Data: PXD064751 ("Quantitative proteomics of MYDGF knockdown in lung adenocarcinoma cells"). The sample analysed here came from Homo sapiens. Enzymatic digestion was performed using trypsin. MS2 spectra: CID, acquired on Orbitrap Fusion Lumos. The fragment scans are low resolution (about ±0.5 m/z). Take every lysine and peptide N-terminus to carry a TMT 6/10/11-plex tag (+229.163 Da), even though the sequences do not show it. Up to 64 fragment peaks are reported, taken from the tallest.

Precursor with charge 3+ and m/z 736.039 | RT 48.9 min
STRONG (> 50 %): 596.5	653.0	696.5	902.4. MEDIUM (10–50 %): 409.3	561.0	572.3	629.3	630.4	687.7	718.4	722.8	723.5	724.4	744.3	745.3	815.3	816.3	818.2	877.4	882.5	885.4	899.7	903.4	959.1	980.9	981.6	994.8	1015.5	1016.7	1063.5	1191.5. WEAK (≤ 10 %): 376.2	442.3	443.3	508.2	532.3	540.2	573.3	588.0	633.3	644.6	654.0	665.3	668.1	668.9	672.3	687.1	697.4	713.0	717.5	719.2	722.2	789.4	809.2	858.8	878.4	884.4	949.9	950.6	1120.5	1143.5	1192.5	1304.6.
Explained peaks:
| m/z | ion |
|---|---|
| 409.3 | y3 |
| 508.2 | y9++ |
| 572.3 | y4 |
| 573.3 | y4 M+1 |
| 596.5 | b8++ |
| 629.3 | y5 |
| 630.4 | y5 M+1 |
| 653.0 | b9++ |
| 665.3 | y12++ |
| 696.5 | b10++ |
| 722.8 | b11-H2O++ |
| 744.3 | y6 |
| 745.3 | y6 M+1 |
| 789.4 | b12++ |
| 815.3 | y7 |
| 816.3 | y7 M+1 |
| 818.2 | b13++ |
| 877.4 | b5 |
| 878.4 | b5 M+1 |
| 884.4 | y8-H2O |
| 899.7 | b14++ |
| 902.4 | y8 |
| 903.4 | y8 M+1 |
| 980.9 | b15++ |
| 1015.5 | y9 |
| 1016.7 | b16++ |
| 1063.5 | b6 |
| 1120.5 | b7 |
| 1143.5 | y11 |
| 1191.5 | b8 |
| 1192.5 | b8 M+1 |
| 1304.6 | b9 |
Top hit: LWSNFWGALSADGYYAR (prob. 99%)
PTMs: only the fixed ones
Molecular formula: C102[13C]4H145N24[15N]O27
Matched intensity: 70%
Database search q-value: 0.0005
Protein: Procollagen-lysine,2-oxoglutarate 5-dioxygenase 1 (PLOD1, Q02809)
Species: Homo sapiens
Observed mass: 2205.095 Da